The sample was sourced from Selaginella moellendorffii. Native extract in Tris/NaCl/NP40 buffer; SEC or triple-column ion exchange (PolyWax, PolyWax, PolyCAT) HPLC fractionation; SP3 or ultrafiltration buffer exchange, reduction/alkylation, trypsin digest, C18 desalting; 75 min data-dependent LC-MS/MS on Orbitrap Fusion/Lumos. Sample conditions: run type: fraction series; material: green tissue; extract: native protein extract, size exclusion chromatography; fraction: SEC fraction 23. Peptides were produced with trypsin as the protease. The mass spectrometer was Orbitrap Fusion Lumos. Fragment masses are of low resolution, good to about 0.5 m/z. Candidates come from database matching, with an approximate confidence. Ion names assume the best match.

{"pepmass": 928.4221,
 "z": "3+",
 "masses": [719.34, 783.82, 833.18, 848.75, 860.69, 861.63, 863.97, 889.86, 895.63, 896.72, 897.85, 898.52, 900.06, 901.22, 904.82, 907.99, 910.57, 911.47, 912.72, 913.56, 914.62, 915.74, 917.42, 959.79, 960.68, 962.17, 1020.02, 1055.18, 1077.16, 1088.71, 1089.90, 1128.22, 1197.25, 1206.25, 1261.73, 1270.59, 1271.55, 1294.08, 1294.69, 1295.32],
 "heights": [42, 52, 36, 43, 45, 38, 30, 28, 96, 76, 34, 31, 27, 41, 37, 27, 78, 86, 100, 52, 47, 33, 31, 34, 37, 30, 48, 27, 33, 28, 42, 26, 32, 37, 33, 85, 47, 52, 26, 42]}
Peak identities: y25++ (1294.08), y26+++ +P (895.63), b16++ (783.82), b17++ +E (848.75), b20++ +EVD (1020.02), b22++ +DT (1128.22), b24++ +GV (1206.25), b25++ +E (1270.59), y21++ or y10+ (1088.71)
Sequence: VPPN[+0.9840]KAEGAGGEAEEEEEVDDTGVEPK 65%